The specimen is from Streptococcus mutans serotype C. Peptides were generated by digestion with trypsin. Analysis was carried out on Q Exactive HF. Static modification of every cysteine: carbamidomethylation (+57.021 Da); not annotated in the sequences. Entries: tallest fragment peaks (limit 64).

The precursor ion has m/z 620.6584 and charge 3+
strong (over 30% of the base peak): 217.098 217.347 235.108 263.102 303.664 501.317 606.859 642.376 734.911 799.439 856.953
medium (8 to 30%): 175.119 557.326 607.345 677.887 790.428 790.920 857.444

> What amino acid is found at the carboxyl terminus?
Arginine, written R.

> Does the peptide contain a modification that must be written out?
No, none to report.

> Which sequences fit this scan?
FDENAAVIIRDDKTPR
Conf.: very high, 99%
Could also be: -

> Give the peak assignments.
175.12 [y1], 235.11 [a2], 263.10 [b2], 501.32 [y4], 557.33 [y9^2+], 606.86 [y10^2+], 642.38 [y11^2+], 677.89 [y12^2+], 734.91 [y13^2+], 790.43 [y14-18^2+], 790.92 [y14-17^2+], 799.44 [y14^2+], 856.95 [y15^2+]

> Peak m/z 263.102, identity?
m/z 263.102 = b2; the first 2 residues (FD), charge 1+.

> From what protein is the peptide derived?
Large ribosomal subunit protein uL14 (rplN, Q8DS23), residues 79 to 94.

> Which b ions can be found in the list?
b2.

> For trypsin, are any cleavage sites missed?
2: after R10 and K13.